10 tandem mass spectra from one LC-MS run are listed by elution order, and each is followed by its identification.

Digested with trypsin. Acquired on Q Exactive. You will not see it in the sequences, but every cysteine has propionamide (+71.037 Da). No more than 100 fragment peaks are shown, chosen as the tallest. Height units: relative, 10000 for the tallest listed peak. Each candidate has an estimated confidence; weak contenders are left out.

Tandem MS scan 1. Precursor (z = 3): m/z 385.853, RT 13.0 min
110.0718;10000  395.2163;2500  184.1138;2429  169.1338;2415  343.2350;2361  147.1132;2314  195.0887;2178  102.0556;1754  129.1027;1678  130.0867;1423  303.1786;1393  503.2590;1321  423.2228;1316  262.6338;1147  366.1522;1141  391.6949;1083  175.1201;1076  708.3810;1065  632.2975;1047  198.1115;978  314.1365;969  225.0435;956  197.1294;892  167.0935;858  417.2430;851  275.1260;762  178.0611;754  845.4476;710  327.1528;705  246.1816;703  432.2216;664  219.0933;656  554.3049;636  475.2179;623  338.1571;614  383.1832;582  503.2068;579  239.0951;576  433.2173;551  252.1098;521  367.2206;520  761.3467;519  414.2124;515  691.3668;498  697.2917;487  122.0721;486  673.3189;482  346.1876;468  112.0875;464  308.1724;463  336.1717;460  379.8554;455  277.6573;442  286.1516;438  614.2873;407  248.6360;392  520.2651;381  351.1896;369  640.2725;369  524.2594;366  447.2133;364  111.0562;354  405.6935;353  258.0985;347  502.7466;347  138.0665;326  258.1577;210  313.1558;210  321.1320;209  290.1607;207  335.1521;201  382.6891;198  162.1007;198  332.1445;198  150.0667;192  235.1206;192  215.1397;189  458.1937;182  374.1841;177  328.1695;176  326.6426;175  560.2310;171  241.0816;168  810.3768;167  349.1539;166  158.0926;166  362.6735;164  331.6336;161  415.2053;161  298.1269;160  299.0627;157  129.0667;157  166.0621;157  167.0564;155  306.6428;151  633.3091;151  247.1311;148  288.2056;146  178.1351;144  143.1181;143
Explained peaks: 175.12 [y1 +R] | 303.18 [y2 +Q] | 432.22 [y3 +E] | 503.26 [y4 +A] | 632.30 [y5 +E] | 761.35 [y6 +E] | 258.16 [b2 +RT] | 395.22 [b3 +H] | 198.11 [b3^2] | 524.26 [b4 +E] | 262.63 [b4^2] | 327.15 [b5^2 +E] | 362.67 [b6^2 +A] | 158.09 [y1-NH3] | 286.15 [y2-NH3] | 414.21 [y3-H2O] | 614.29 [y5-H2O] | 367.22 [a3] | 379.86 [prec-H2O^3] | 102.06 [immonium E] | 110.07 [immonium H] | 112.09 [immonium R-NH3]
Proposed peptide: RTHEEAEQR - 90%
Likely also present: LGHHGGNHPVK, charge 3, m/z 384.87; its peaks: 147.11 [y1] | 246.18 [y2] | 308.17 [b3] | 343.24 [y3] | 673.32 [b7] | 708.38 [y7] | 810.38 [b8]

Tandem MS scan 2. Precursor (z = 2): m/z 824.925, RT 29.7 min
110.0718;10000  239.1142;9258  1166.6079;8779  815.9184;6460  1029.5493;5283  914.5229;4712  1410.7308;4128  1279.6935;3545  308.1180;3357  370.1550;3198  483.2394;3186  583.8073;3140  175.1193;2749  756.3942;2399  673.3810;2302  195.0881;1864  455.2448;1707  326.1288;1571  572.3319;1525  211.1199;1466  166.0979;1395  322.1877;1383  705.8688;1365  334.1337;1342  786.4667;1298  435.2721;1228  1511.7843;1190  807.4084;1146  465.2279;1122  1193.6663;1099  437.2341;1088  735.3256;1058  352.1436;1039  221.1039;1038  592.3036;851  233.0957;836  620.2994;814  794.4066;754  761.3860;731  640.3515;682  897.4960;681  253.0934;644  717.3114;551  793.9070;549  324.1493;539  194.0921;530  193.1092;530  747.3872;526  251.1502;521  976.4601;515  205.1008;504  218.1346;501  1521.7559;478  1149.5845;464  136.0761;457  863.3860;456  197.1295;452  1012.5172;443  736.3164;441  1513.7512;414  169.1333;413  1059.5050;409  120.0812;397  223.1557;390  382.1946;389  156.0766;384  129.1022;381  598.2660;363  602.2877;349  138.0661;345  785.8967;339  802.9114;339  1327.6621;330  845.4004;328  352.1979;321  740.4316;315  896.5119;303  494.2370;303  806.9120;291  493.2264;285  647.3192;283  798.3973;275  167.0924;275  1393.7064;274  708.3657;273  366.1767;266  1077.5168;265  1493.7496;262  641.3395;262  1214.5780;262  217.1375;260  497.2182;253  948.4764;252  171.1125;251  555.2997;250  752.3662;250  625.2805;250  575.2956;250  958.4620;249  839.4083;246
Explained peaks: 175.12 [y1 +R] | 322.19 [y2 +F] | 435.27 [y3 +L] | 572.33 [y4 +H] | 673.38 [y5 +T] | 786.47 [y6 +I] | 914.52 [y7 +Q] | 1029.55 [y8 +D] | 1166.61 [y9 +H] | 583.81 [y9^2] | 1279.69 [y10 +I] | 640.35 [y10^2] | 1410.73 [y11 +M] | 705.87 [y11^2] | 1511.78 [y12 +T] | 756.39 [y12^2] | 239.11 [b2 +HT] | 370.16 [b3 +M] | 483.24 [b4 +I] | 620.30 [b5 +H] | 735.33 [b6 +D] | 863.39 [b7 +Q] | 976.46 [b8 +I] | 1077.52 [b9 +T] | 1214.58 [b10 +H] | 1327.66 [b11 +L] | 555.30 [y4-NH3] | 896.51 [y7-H2O] | 897.50 [y7-NH3] | 1012.52 [y8-NH3] | 1149.58 [y9-NH3] | 575.30 [y9-NH3^2] | 1393.71 [y11-NH3] | 747.39 [y12-H2O^2] | 221.10 [b2-H2O] | 352.14 [b3-H2O] | 465.23 [b4-H2O] | 602.29 [b5-H2O] | 717.31 [b6-H2O] | 958.46 [b8-H2O] | 1059.51 [b9-H2O] | 211.12 [a2] | 455.24 [a4] | 592.30 [a5] | 948.48 [a8] | 815.92 [prec-H2O^2] | 205.10 [int. TM-CO] | 223.16 [int. IH-CO] | 233.10 [int. TM] | 251.15 [int. IH] | 253.09 [int. HD] | 352.20 [int. ITH] | 366.18 [int. IHD] | 382.19 [int. MIH] | 494.24 [int. IHDQ] | 497.22 [int. MIHD] | 110.07 [immonium H] | 120.08 [immonium F]
Proposed peptide: HTMIHDQITHLFR - 99%

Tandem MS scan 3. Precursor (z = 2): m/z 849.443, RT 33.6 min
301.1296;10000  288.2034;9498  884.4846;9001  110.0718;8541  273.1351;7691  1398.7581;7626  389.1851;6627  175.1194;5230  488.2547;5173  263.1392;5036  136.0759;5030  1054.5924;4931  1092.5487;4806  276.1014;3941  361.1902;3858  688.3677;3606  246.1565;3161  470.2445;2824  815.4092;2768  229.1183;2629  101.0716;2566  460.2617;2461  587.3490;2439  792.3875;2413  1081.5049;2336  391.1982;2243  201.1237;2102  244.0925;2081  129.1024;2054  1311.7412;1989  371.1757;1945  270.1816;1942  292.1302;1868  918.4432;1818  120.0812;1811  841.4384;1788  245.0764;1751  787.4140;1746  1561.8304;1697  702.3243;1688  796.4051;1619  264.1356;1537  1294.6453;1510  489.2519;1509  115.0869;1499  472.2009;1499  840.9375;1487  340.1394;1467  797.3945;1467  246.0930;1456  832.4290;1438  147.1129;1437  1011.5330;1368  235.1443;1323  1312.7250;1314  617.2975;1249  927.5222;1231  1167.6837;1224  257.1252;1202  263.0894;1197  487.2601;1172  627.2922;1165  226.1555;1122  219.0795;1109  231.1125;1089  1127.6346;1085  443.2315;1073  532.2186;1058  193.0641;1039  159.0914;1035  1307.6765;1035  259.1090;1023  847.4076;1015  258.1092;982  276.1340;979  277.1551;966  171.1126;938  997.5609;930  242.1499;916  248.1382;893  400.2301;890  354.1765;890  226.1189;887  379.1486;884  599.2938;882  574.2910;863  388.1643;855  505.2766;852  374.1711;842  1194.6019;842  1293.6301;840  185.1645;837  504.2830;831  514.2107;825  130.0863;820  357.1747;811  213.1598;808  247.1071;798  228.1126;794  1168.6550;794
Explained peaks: 147.11 [y1 +K] | 847.41 [y9] | 918.44 [y10 +A] | 1081.50 [y11 +Y] | 1194.60 [y12 +I] | 1307.68 [y13 +L] | 292.13 [b2 +QY] | 391.20 [b3 +V] | 504.28 [b4 +L] | 129.10 [y1-H2O] | 130.09 [y1-NH3] | 374.17 [b3-NH3] | 487.26 [b4-NH3] | 101.07 [a1] | 264.14 [a2] | 110.07 [immonium H] | 120.08 [immonium F] | 136.08 [immonium Y]
Proposed peptide: QYVLIYAGGHGSFGTK - 90%

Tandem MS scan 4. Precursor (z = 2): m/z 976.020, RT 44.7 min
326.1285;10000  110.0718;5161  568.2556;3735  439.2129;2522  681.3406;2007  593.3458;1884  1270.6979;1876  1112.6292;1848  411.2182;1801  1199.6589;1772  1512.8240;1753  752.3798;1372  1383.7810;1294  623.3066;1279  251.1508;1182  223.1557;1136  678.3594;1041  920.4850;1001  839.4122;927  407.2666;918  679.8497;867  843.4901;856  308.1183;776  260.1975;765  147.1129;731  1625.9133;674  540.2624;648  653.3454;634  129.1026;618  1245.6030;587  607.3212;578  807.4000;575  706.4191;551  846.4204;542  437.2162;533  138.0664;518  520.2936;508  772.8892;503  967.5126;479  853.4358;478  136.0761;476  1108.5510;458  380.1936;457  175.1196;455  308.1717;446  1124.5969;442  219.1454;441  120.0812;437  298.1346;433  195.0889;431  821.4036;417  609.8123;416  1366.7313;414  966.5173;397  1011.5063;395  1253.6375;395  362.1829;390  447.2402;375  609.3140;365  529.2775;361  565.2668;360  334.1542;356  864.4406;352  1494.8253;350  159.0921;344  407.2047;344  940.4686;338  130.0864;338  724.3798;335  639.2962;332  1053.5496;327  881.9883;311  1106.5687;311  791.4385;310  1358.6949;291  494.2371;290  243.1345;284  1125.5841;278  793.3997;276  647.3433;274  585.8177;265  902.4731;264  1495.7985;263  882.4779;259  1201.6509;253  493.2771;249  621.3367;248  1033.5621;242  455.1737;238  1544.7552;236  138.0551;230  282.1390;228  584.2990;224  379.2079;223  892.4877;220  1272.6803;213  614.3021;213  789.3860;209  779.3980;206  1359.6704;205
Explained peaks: 147.11 [y1 +K] | 260.20 [y2 +L] | 407.27 [y3 +F] | 593.35 [y4 +W] | 843.49 [y6 +HI] | 1112.63 [y9 +PTA] | 1199.66 [y10 +S] | 1270.70 [y11 +A] | 1383.78 [y12 +L] | 1512.82 [y13 +E] | 1625.91 [y14 +I] | 881.99 [y15^2 +H] | 326.13 [b3 +MGH] | 439.21 [b4 +I] | 568.26 [b5 +E] | 681.34 [b6 +L] | 752.38 [b7 +A] | 839.41 [b8 +S] | 1108.55 [b11 +PTA] | 1245.60 [b12 +H] | 623.31 [b12^2] | 1358.69 [b13 +I] | 679.85 [b13^2] | 772.89 [b14^2 +W] | 846.42 [b15^2 +F] | 129.10 [y1-H2O] | 130.09 [y1-NH3] | 1494.83 [y13-H2O] | 1495.80 [y13-NH3] | 308.12 [b3-H2O] | 821.40 [b8-H2O] | 614.30 [b12-H2O^2] | 298.13 [a3] | 411.22 [a4] | 540.26 [a5] | 653.35 [a6] | 724.38 [a7] | 967.51 [prec-NH3^2] | 195.09 [int. GH] | 223.16 [int. HI-CO] | 243.13 [int. IE] | 251.15 [int. HI] | 308.17 [int. GHI] | 334.15 [int. WF] | 362.18 [int. HIE-H2O] | 380.19 [int. HIE] | 407.20 [int. PTAH] | 437.22 [int. GHIE] | 447.24 [int. IWF] | 493.28 [int. HIEL] | 584.30 [int. HIWF] | 110.07 [immonium H] | 120.08 [immonium F] | 159.09 [immonium W]
Proposed peptide: MGHIELASPTAHIWFLK - 99%

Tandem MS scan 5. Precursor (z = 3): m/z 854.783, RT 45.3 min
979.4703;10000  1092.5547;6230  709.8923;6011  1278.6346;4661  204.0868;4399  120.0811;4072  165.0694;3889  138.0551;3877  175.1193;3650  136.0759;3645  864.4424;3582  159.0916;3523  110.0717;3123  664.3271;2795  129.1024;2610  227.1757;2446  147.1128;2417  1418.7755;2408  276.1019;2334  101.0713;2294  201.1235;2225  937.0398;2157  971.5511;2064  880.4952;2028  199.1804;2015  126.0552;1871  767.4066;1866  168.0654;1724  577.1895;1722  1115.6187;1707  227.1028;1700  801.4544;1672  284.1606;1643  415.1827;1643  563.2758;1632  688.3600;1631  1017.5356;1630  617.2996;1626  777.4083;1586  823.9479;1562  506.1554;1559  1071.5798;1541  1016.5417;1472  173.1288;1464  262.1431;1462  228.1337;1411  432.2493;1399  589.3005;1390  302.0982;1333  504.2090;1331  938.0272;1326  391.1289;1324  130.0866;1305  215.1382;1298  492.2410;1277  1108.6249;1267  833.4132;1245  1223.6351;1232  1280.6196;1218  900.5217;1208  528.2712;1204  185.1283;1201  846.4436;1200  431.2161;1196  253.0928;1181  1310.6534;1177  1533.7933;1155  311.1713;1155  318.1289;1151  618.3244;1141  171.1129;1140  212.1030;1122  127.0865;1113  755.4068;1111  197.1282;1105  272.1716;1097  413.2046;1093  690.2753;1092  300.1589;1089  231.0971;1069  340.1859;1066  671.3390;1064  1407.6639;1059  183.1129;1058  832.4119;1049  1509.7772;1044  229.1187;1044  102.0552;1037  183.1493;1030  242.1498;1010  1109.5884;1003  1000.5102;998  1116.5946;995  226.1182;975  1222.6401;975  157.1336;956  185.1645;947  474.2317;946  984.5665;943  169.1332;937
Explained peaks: 147.11 [y1 +K] | 262.14 [y2 +D] | 432.25 [y4 +GL] | 688.36 [y6 +QQ] | 801.45 [y7 +I] | 900.52 [y8 +V] | 971.55 [y9 +A] | 1108.62 [y10 +H] | 1222.64 [y11 +N] | 1418.78 [y13 +PV] | 709.89 [y13^2] | 1533.79 [y14 +D] | 767.41 [y14^2] | 823.95 [y15^2 +L] | 880.50 [y16^2 +I] | 937.04 [y17^2 +I] | 276.10 [b2 +M(ox)Q] | 391.13 [b3 +D] | 506.16 [b4 +D] | 577.19 [b5 +A] | 690.28 [b6 +I] | 129.10 [y1-H2O] | 130.09 [y1-NH3] | 671.34 [y6-NH3] | 984.57 [y18-H2O^2] | 212.10 [b2-CH4SO] | 302.10 [int. DDA] | 311.17 [int. PVN] | 415.18 [int. DDAI] | 101.07 [immonium Q] | 110.07 [immonium H] | 1223.64 [y11 M+1]
Proposed peptide: M(ox)QDDAIIILDPVNHAVIQQGLDK - 99%

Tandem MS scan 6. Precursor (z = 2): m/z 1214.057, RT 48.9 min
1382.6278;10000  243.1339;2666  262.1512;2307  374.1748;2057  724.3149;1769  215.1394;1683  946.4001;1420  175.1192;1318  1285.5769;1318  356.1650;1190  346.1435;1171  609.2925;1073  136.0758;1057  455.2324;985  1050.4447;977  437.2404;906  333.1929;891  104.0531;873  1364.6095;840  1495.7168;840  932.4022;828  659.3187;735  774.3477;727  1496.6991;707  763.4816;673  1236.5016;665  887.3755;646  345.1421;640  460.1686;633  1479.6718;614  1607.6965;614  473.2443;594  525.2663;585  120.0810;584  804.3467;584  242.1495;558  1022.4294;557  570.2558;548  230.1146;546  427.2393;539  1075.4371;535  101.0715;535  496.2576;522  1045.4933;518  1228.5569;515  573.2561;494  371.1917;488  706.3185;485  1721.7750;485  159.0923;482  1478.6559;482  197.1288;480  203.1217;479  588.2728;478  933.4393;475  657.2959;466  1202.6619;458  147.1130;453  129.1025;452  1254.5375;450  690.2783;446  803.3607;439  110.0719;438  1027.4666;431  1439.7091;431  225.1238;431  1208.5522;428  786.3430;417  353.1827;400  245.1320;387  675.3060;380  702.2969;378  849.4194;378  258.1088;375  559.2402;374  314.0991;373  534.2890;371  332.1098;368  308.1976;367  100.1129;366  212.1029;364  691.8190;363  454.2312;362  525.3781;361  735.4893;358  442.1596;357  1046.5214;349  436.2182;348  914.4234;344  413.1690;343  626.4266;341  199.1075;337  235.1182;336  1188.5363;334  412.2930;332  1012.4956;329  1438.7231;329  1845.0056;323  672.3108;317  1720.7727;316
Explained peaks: 147.11 [y1 +K] | 333.19 [y2 +W] | 496.26 [y3 +Y] | 659.32 [y4 +Y] | 774.35 [y5 +D] | 946.40 [y7 +GD] | 1075.44 [y8 +E] | 1188.54 [y9 +L] | 1285.58 [y10 +P] | 1382.63 [y11 +P] | 691.82 [y11^2] | 1495.72 [y12 +L] | 1027.47 [y17^2] | 243.13 [b2 +EI] | 374.17 [b3 +M] | 473.24 [b4 +V] | 588.27 [b5 +D] | 675.31 [b6 +S] | 804.35 [b7 +E] | 932.40 [b8 +Q] | 1045.49 [b9 +L] | 129.10 [y1-H2O] | 1364.61 [y11-H2O] | 225.12 [b2-H2O] | 356.17 [b3-H2O] | 455.23 [b4-H2O] | 570.26 [b5-H2O] | 657.30 [b6-H2O] | 786.34 [b7-H2O] | 215.14 [a2] | 230.11 [int. EQ-CO] | 242.15 [int. QL] | 245.13 [int. IM] | 258.11 [int. EQ] | 308.20 [int. LPP] | 314.10 [int. DSE-H2O] | 332.11 [int. DSE] | 345.14 [int. SEQ] | 346.14 [int. MVD] | 353.18 [int. EQL-H2O] | 371.19 [int. EQL] | 437.24 [int. PPLE] | 442.16 [int. DYY] | 460.17 [int. DSEQ] | 609.29 [int. PPLEGD] | 101.07 [immonium Q] | 104.05 [immonium M] | 136.08 [immonium Y] | 159.09 [immonium W]
Proposed peptide: EIMVDSEQLPPLEGDDYYWK - 99%

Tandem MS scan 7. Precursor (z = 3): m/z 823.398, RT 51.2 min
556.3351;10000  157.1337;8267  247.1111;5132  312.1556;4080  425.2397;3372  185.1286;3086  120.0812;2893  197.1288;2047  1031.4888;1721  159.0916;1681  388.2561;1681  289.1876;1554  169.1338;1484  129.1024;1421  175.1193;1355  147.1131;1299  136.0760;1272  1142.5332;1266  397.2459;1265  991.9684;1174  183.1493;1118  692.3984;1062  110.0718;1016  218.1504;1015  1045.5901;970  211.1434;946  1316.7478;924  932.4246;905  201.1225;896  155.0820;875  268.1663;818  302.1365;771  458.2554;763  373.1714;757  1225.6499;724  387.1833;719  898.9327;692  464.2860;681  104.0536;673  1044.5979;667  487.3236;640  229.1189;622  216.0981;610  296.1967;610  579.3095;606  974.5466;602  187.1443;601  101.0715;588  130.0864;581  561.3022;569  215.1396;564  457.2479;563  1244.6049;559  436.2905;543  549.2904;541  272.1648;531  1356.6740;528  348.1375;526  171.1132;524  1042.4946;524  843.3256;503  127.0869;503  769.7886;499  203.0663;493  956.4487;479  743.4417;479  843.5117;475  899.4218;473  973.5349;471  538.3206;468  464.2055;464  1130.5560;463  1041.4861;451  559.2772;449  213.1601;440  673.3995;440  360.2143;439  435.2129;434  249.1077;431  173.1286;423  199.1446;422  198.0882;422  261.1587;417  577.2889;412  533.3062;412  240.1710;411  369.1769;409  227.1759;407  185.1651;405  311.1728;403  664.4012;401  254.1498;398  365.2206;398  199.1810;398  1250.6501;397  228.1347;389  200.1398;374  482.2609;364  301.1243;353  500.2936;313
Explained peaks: 147.11 [y1 +K] | 218.15 [y2 +A] | 289.19 [y3 +A] | 388.26 [y4 +V] | 487.32 [y5 +V] | 1225.65 [y11] | 1356.67 [y12 +M] | 898.93 [y16^2] | 956.45 [y17^2 +D] | 991.97 [y18^2 +A] | 1041.49 [y19^2 +V] | 1142.53 [y21^2 +SD] | 185.13 [b2 +AI] | 272.16 [b3 +S] | 387.18 [b4 +D] | 129.10 [y1-H2O] | 130.09 [y1-NH3] | 200.14 [y2-H2O] | 201.12 [y2-NH3] | 973.53 [y9-H2O] | 561.30 [y10-NH3^2] | 254.15 [b3-H2O] | 369.18 [b4-H2O] | 157.13 [a2] | 302.14 [int. SDV] | 373.17 [int. SDVA] | 104.05 [immonium M] | 110.07 [immonium H] | 120.08 [immonium F]
Proposed peptide: AISDVADSESHMSFDEFLVVAAK - 99%

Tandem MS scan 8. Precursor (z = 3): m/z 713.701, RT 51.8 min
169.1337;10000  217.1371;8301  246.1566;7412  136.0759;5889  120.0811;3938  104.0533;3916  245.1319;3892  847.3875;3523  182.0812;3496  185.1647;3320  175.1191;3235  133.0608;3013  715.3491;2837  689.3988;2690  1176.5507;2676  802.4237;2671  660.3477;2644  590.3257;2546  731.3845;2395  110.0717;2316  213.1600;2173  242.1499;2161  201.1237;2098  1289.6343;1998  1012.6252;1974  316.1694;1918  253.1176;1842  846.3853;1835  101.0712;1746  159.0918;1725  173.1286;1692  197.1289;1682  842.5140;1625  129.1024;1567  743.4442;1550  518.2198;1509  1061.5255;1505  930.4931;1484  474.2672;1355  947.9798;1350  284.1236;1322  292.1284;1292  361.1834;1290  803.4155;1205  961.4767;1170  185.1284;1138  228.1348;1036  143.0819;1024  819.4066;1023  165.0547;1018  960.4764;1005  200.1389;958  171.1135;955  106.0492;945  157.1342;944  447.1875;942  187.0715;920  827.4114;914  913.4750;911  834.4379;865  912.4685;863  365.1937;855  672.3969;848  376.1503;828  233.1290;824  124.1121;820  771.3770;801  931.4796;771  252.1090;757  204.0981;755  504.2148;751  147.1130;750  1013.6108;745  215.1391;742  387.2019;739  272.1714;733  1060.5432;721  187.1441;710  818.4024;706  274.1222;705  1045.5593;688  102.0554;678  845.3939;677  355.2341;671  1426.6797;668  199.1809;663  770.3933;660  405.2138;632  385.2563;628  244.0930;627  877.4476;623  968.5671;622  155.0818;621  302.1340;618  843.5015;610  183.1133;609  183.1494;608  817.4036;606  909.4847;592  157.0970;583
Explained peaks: 175.12 [y1 +R] | 246.16 [y2 +A] | 361.18 [y3 +D] | 474.27 [y4 +L] | 660.35 [y5 +W] | 731.38 [y6 +A] | 802.42 [y7 +A] | 1061.53 [y9 +MQ] | 1176.55 [y10 +D] | 1289.63 [y11 +L] | 1426.68 [y12 +H] | 827.41 [y14^2 +LN] | 912.47 [y16^2 +AV] | 947.98 [y17^2 +A] | 245.13 [b2 +LM] | 316.17 [b3 +A] | 387.20 [b4 +A] | 818.40 [y14-H2O^2] | 217.14 [a2] | 242.15 [int. AAV] | 274.12 [int. MAA] | 355.23 [int. AAVL] | 365.19 [int. LNH] | 101.07 [immonium Q] | 104.05 [immonium M] | 110.07 [immonium H] | 159.09 [immonium W]
Proposed peptide: LMAAVLNHLDMQAAWLDAR - 99%

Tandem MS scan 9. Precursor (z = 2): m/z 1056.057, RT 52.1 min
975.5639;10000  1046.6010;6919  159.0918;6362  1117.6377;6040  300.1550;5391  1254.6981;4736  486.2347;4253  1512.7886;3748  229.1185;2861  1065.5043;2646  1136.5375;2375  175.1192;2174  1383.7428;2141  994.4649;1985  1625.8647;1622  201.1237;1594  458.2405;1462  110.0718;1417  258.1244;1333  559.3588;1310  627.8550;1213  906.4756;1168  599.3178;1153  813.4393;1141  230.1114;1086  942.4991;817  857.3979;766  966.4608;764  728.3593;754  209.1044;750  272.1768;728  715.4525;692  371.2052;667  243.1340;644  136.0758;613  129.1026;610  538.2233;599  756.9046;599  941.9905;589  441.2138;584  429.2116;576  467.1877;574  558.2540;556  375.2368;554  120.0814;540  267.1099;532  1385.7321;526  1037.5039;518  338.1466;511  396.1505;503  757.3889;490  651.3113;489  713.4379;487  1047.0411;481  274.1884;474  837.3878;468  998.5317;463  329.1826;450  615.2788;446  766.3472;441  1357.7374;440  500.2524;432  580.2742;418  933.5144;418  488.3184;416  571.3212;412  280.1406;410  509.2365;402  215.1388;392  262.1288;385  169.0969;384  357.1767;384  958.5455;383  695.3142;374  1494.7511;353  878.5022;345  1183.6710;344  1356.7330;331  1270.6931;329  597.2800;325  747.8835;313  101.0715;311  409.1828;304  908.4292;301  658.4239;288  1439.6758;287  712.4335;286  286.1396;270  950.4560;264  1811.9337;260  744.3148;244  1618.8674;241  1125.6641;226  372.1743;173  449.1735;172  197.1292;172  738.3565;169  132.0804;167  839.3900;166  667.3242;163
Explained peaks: 175.12 [y1 +R] | 274.19 [y2 +V] | 375.24 [y3 +T] | 488.32 [y4 +L] | 559.36 [y5 +A] | 658.42 [y6 +V] | 715.45 [y7 +G] | 878.50 [y8 +Y] | 975.56 [y9 +P] | 1046.60 [y10 +A] | 1117.64 [y11 +A] | 1254.70 [y12 +H] | 627.86 [y12^2] | 1383.74 [y13 +E] | 1512.79 [y14 +E] | 756.90 [y14^2] | 1625.86 [y15 +I] | 813.44 [y15^2] | 1811.93 [y16 +W] | 906.48 [y16^2] | 941.99 [y17^2 +A] | 998.53 [y18^2 +L] | 229.12 [b2 +DL] | 300.16 [b3 +A] | 486.23 [b4 +W] | 599.32 [b5 +I] | 728.36 [b6 +E] | 857.40 [b7 +E] | 994.46 [b8 +H] | 1065.50 [b9 +A] | 1136.54 [b10 +A] | 958.55 [y9-NH3] | 1494.75 [y14-H2O] | 747.88 [y14-H2O^2] | 839.39 [b7-H2O] | 201.12 [a2] | 458.24 [a4] | 571.32 [a5] | 1037.50 [a9] | 1047.04 [prec-H2O^2] | 169.10 [int. AP] | 197.13 [int. LT-H2O] | 209.10 [int. HA] | 215.14 [int. LT] | 243.13 [int. IE] | 258.12 [int. AW] | 267.11 [int. EH] | 280.14 [int. HAA] | 338.15 [int. EHA] | 371.21 [int. LAW] | 372.17 [int. IEE] | 396.15 [int. EEH] | 409.18 [int. EHAA] | 429.21 [int. WIE] | 467.19 [int. EEHA] | 500.25 [int. AWIE] | 509.24 [int. IEEH] | 558.25 [int. WIEE] | 110.07 [immonium H] | 136.08 [immonium Y] | 159.09 [immonium W] | 942.50 [y17^2 M+1]
Proposed peptide: DLAWIEEHAAPYGVALTVR - 99%

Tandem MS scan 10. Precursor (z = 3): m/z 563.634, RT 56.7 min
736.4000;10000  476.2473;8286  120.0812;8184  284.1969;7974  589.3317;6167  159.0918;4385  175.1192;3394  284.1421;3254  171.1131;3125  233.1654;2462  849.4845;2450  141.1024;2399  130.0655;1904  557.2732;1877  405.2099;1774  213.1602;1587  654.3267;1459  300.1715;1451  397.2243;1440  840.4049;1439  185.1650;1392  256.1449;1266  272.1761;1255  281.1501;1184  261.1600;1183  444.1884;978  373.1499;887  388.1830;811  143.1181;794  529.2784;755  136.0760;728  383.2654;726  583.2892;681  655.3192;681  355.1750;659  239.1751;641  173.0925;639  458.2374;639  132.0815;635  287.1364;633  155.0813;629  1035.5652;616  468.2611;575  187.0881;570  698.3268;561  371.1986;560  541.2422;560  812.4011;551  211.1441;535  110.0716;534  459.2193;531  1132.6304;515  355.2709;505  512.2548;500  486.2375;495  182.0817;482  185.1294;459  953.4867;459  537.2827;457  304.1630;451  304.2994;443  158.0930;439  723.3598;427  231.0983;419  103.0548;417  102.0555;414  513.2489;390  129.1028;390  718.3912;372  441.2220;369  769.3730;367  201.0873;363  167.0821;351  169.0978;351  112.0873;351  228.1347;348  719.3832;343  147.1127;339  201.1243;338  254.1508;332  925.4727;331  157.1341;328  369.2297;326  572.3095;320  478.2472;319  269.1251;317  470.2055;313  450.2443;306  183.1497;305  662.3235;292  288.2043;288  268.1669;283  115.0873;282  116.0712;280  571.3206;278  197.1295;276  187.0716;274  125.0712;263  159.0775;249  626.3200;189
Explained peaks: 175.12 [y1 +R] | 304.16 [y2 +E] | 405.21 [y3 +T] | 476.25 [y4 +A] | 589.33 [y5 +L] | 736.40 [y6 +F] | 849.48 [y7 +I] | 1035.57 [y8 +W] | 300.17 [b2 +IW] | 486.24 [b4 +AD] | 557.27 [b5 +A] | 654.33 [b6 +P] | 840.40 [b7 +W] | 953.49 [b8 +I] | 158.09 [y1-NH3] | 287.14 [y2-NH3] | 388.18 [y3-NH3] | 458.24 [y4-H2O] | 459.22 [y4-NH3] | 571.32 [y5-H2O] | 572.31 [y5-NH3] | 718.39 [y6-H2O] | 272.18 [a2] | 529.28 [a5] | 141.10 [int. AP-CO] | 155.08 [int. AT-H2O] | 157.13 [int. LA-CO] | 159.08 [int. AD-CO] | 169.10 [int. AP] | 173.09 [int. AT] | 185.13 [int. LA] | 187.07 [int. AD] | 231.10 [int. TE] | 233.17 [int. IF-CO] | 256.14 [int. PW-CO] | 261.16 [int. IF] | 284.14 [int. PW] | 355.18 [int. APW] | 373.15 [int. WAD] | 397.22 [int. PWI] | 444.19 [int. WADA] | 468.26 [int. APWI] | 470.21 [int. DAPW] | 102.06 [immonium E] | 112.09 [immonium R-NH3] | 120.08 [immonium F] | 159.09 [immonium W]
Proposed peptide: IWADAPWIFLATER - 99%